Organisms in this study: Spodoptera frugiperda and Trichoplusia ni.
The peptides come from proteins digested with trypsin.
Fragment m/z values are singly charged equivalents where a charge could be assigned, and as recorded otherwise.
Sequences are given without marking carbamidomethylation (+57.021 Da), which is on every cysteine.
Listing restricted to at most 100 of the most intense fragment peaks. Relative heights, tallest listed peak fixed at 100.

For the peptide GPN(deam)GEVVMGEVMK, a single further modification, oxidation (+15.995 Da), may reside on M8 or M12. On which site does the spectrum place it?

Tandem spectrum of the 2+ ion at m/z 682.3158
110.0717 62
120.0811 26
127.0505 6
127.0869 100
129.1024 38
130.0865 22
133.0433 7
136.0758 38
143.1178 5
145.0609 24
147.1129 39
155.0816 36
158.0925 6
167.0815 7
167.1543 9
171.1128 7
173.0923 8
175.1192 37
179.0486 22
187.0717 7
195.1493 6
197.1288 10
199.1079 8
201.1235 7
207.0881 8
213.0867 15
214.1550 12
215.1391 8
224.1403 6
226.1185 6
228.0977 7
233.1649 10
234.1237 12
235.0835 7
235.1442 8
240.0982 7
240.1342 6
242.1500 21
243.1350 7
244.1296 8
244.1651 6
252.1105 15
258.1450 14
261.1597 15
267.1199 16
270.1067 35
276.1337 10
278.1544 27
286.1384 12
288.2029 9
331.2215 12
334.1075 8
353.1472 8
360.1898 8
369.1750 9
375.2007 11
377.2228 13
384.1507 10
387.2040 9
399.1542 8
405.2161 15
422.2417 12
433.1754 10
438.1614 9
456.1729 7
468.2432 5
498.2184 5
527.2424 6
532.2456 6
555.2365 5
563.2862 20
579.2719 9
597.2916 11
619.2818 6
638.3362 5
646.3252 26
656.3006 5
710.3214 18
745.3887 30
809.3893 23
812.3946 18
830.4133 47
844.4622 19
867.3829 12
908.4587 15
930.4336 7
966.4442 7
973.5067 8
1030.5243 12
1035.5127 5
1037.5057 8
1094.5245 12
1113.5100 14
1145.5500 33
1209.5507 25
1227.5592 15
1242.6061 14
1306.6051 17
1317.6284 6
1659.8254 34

M8 is the site: GPN(deam)GEVVM(ox)GEVMK. Supporting ion data: y(2) at 278.1544, y(3) at 377.2228 and y(5) at 563.2862. Fit: M8, not M12.

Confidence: 99%
Annotation: 127.09 -> a(2), 147.11 -> y(1), 129.10 -> y(1)-H2O, 155.08 -> b(2), 270.11 -> b(3), 1145.55 -> y(11)-CH4SO, 745.39 -> y(7)-CH4SO, 278.15 -> y(2), 646.33 -> y(6)-CH4SO, 1209.55 -> y(11), 809.39 -> y(7), 130.09 -> y(1)-NH3, 563.29 -> y(5), 844.46 -> y(8)-CH4SO, 710.32 -> y(6), 1306.61 -> y(12), 908.46 -> y(8), 1242.61 -> y(12)-CH4SO, 377.22 -> y(3), 1030.52 -> y(10)-CH4SO, 1094.52 -> y(10), 286.14 -> int(GEV), 597.29 -> int(PN(deam)GEVV), 433.18 -> int(VM(ox)GE), 438.16 -> b(5)-H2O, 1037.51 -> y(9), 334.11 -> int(M(ox)GE), 973.51 -> y(9)-CH4SO, 399.15 -> int(PN(deam)GE), 456.17 -> b(5), 527.24 -> a(6), 555.24 -> b(6), 498.22 -> int(PN(deam)GEV)